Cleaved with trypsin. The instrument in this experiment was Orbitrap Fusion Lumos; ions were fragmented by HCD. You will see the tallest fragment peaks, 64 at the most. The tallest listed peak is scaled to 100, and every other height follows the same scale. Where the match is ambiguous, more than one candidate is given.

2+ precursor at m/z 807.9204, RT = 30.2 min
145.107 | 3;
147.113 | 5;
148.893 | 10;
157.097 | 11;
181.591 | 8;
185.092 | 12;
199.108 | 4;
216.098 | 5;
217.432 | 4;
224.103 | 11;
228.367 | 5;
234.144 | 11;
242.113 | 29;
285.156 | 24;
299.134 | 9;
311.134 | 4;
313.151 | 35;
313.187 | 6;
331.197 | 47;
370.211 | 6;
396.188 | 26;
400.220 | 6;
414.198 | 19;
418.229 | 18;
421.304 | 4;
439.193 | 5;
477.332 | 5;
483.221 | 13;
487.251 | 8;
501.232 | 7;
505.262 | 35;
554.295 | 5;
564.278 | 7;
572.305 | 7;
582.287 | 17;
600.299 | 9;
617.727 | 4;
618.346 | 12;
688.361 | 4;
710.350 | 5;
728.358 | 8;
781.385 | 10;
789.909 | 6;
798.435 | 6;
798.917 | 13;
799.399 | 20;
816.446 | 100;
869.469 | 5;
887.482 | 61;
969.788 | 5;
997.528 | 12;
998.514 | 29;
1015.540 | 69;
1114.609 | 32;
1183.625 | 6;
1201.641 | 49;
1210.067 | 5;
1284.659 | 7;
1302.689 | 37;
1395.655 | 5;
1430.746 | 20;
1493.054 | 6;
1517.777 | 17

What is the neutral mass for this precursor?
1613.826 Da, i.e. (m/z − 1.00728) × 2.

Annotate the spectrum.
[(147.11, "y1"), (157.10, "a2"), (185.09, "b2"), (199.11, "internal PT"), (216.10, "internal SGA"), (224.10, "b3-H2O"), (234.14, "y2"), (242.11, "b3"), (285.16, "a4"), (313.15, "b4"), (313.19, "y3-H2O"), (331.20, "y3"), (396.19, "b5-H2O"), (400.22, "y4-H2O"), (414.20, "b5"), (418.23, "y4"), (483.22, "b6-H2O"), (487.25, "y5-H2O"), (501.23, "b6"), (505.26, "y5"), (572.31, "a7"), (582.29, "b7-H2O"), (600.30, "b7"), (618.35, "y6"), (710.35, "b8-H2O"), (728.36, "b8"), (781.39, "b9-H2O"), (798.44, "y8-H2O"), (798.92, "p-H2O++"), (799.40, "b9"), (816.45, "y8"), (869.47, "y9-H2O"), (887.48, "y9"), (997.53, "y10-H2O"), (998.51, "y10-NH3"), (1015.54, "y10"), (1114.61, "y11"), (1183.63, "y12-H2O"), (1201.64, "y12"), (1302.69, "y13"), (1430.75, "y15"), (1517.78, "y16")]

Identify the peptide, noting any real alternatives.
PSGATSVQAPTISSPSK 99%